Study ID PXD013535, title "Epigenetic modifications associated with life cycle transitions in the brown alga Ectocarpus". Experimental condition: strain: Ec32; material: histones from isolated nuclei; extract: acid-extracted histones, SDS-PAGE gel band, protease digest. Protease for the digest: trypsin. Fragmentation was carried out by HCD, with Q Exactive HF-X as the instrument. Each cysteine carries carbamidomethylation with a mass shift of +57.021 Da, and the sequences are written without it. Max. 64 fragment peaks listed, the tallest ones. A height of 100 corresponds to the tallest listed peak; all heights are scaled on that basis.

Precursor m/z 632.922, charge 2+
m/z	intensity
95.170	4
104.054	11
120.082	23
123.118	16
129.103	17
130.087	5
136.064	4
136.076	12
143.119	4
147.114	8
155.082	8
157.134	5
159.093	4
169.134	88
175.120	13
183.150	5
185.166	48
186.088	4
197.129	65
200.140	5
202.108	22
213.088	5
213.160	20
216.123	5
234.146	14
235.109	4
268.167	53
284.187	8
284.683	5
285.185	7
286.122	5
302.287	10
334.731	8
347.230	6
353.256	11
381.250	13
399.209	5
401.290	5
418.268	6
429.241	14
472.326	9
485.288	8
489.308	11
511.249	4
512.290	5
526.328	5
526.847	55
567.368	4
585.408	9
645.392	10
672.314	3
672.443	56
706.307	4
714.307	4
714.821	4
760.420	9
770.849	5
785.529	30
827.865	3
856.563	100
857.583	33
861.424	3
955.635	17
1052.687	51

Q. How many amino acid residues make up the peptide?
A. 12 residues long.

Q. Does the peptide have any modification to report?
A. None to report.

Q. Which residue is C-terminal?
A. Arginine, written R.

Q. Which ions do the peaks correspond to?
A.
169.134 → internal VP-28
175.120 → y1
185.166 → a2
197.129 → internal VP
213.160 → b2
268.167 → internal PVA
381.250 → internal PVAI
401.290 → y3
472.326 → y4
526.847 → y10^2
585.408 → y5
672.443 → y6
785.529 → y7
856.563 → y8
955.635 → y9
1052.687 → y10

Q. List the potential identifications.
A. IVPVAISLALLR, probability 0.99

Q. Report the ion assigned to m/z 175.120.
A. The ion at m/z 175.120 is y1, corresponding to the last residue (R), charge 1+.

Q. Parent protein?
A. UMP-CMP kinase (Esi_0189_0070, D7FPH2), residues 231 to 242.

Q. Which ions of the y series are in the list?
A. y1, y3, y4, y5, y6, y7, y8, y9 and y10.

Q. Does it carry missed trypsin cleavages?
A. Zero missed sites.